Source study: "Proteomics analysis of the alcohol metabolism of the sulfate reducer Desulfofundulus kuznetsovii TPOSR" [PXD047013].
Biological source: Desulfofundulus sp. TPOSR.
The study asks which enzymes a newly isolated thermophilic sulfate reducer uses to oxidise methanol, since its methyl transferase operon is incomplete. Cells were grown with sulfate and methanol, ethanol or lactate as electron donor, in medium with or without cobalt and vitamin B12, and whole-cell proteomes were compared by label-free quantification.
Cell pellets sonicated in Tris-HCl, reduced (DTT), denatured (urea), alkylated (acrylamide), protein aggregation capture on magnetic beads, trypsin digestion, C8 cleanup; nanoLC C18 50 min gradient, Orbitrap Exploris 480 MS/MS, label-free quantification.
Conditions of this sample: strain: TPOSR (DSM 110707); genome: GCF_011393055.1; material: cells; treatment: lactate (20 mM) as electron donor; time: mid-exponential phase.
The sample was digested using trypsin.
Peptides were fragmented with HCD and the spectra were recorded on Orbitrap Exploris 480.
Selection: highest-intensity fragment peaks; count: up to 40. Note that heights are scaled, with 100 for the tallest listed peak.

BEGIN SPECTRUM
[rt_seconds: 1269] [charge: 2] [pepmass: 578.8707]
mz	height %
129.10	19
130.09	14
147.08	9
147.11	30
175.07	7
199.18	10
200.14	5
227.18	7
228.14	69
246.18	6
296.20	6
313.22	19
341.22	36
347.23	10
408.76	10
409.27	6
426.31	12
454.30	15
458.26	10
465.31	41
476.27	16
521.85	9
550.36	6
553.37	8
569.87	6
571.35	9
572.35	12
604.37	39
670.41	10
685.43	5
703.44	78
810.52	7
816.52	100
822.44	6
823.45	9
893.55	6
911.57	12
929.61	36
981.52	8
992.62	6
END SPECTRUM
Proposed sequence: GGLLLVKETVK
Conf.: high
Formula: C53H97N13O15
Theoretical neutral mass: 1155.7227 Da
Explained intensity: 87%
Bond coverage: 10 of 10
Assigned peaks:
y7+ 816.52
y6+ 703.44
b3+ 228.14
y8++ 465.31
y5+ 604.37
b4+ 341.22
y8+ 929.61
y1+ 147.11
y1-H2O+ 129.10
a4+ 313.22
y4+ 476.27
b5+ 454.30
y1-NH3+ 130.09
a5+ 426.31
b9+ 911.57
y3+ 347.23
y7++ 408.76
int LL-CO 199.18
y4-H2O+ 458.26
y9++ 521.85
b6+ 553.37
b8+ 810.52
int LL 227.18
b10-H2O+ 992.62
y10++ 550.36
y2+ 246.18
b9-H2O+ 893.55
a3+ 200.14